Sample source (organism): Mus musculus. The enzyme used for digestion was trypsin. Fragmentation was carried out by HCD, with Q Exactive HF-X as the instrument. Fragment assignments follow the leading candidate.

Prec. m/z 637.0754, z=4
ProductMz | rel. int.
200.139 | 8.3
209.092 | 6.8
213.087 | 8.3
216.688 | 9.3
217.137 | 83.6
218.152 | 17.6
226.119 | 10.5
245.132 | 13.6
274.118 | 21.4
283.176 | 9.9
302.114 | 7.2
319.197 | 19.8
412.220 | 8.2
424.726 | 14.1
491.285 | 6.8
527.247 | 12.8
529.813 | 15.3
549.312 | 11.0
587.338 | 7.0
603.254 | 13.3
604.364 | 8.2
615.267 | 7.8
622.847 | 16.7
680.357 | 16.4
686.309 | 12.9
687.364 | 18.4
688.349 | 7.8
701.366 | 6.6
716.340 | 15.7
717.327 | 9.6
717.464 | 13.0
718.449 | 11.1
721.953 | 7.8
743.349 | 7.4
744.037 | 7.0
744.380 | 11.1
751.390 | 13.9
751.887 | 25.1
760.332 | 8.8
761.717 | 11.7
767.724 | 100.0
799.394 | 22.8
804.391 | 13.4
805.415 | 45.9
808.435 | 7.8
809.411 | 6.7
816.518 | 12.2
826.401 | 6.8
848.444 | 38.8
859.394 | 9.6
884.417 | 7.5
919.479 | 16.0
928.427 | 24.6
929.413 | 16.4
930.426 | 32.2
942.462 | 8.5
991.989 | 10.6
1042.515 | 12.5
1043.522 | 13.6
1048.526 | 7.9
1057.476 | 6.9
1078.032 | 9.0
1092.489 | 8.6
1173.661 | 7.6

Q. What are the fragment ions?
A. 218.152 = y2 +AK | 319.197 = y3 +T | 529.813 = y9²⁺ | 1173.661 = y10 +D | 587.338 = y10²⁺ | 622.847 = y11²⁺ +A | 687.364 = y12²⁺ +E | 751.887 = y13²⁺ +E | 808.435 = y14²⁺ +L | 744.037 = y19³⁺ | 767.724 = y20³⁺ +A | 805.415 = y21³⁺ +L | 245.132 = b2 +ML | 859.394 = b7 | 930.426 = b8 +A | 1043.522 = b9 +L | 200.139 = y2-H2O | 1042.515 = y18-NH3²⁺ | 217.137 = a2

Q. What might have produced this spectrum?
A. MLAEREEALEEADELERLVTAK
Assignment confidence: firm, 99%

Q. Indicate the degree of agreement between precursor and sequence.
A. Compared with the calculated m/z (637.0758), the error amounts to -0.6 ppm.

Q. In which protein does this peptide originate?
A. Nucleolar protein 12 (Nol12, Q8BG17), residues 72 to 93.